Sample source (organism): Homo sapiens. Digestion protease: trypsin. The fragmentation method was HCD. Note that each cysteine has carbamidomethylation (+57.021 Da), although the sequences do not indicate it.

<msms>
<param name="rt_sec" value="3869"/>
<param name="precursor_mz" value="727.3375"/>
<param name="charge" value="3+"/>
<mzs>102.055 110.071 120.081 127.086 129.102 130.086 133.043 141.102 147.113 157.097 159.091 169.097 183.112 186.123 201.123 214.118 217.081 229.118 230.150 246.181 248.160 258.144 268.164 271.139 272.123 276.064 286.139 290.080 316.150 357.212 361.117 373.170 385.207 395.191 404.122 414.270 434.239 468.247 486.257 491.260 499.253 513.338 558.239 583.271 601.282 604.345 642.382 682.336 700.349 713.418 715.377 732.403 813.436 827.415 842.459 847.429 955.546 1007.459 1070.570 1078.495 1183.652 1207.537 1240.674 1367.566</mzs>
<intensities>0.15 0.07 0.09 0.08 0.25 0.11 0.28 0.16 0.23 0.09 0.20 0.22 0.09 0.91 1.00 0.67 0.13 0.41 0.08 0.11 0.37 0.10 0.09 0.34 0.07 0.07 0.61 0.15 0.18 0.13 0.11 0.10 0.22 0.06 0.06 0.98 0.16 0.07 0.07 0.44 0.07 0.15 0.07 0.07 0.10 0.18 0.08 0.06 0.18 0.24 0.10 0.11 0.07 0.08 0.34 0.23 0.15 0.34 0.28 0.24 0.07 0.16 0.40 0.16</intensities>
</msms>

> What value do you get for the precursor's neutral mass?
2178.991 Da, calculated as (m/z − 1.00728) × 3.

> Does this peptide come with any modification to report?
Nope.

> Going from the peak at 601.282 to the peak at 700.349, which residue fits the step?
The gap amounts to 99.067; the matching residue is valine (V) at residue mass 99.068.

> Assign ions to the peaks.
  147.113 y1 +K
  248.160 y2 +T
  434.239 y3 +W
  491.260 y4 +G
  604.345 y5 +L
  732.403 y6 +Q
  847.429 y7 +D
  1007.459 y8 +C
  1078.495 y9 +A
  1207.537 y10 +E
  1367.566 y11 +C
  229.118 b2 +DL
  286.139 b3 +G
  385.207 b4 +V
  486.257 b5 +T
  601.282 b6 +D
  700.349 b7 +V
  813.436 b8 +L
  129.102 y1-H2O
  130.086 y1-NH3
  230.150 y2-H2O
  715.377 y6-NH3
  468.247 b5-H2O
  583.271 b6-H2O
  682.336 b7-H2O
  201.123 a2
  258.144 a3
  357.212 a4
  157.097 internal-GV
  217.081 internal-TD
  276.064 internal-CD
  290.080 internal-CE
  316.150 internal-VTD
  361.117 internal-CEA
  373.170 internal-GVTD
  404.122 internal-CDQ
  102.055 imm E
  133.043 imm C(cam)
  159.091 imm W

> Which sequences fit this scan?
DLGVTDVLCEACDQLGWTK
Confidence: very high

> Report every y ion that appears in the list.
y1, y2, y3, y4, y5, y6, y7, y8, y9, y10 and y11.